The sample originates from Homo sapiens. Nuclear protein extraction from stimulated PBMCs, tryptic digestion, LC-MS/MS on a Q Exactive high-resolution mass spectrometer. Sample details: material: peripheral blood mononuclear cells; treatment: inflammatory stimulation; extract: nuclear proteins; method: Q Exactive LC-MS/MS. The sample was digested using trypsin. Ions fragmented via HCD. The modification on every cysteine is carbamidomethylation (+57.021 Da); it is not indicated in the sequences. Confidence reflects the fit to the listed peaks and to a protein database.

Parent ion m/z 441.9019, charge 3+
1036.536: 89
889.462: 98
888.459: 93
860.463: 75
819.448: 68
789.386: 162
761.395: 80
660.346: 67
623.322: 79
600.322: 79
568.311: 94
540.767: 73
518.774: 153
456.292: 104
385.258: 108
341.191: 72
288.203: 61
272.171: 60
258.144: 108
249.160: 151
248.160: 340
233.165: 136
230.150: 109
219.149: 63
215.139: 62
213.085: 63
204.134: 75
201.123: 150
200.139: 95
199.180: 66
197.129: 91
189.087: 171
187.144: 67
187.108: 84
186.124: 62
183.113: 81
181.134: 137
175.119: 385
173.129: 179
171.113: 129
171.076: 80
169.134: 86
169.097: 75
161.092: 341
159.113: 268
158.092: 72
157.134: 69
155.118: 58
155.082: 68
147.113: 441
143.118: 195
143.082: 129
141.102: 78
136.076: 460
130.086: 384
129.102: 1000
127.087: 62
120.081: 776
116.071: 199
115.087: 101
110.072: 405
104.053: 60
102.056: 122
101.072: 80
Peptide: TSVFDRLGAETK (very high, 99%)
Chemical formula: C57H94N16O20; Matched intensity: 44%; Bond coverage: 6 of 11; From protein: Uncharacterized protein C19orf47 (C19orf47, Q8N9M1); Protein's organism: Homo sapiens; Precursor neutral mass: 1322.684 Da; Stretches of unproven order: T1-S2, D5-L7, G8-E10
Peak identities:
147.113,y1
248.160,y2
889.462,y8
1036.536,y9
518.774,y9 2+
568.311,y10 2+
189.087,b2
819.448,b7
129.102,y1-H2O
130.086,y1-NH3
230.150,y2-H2O
116.071,y2-NH3 2+
171.076,b2-H2O
161.092,a2
102.056,Imm-E
120.081,Imm-F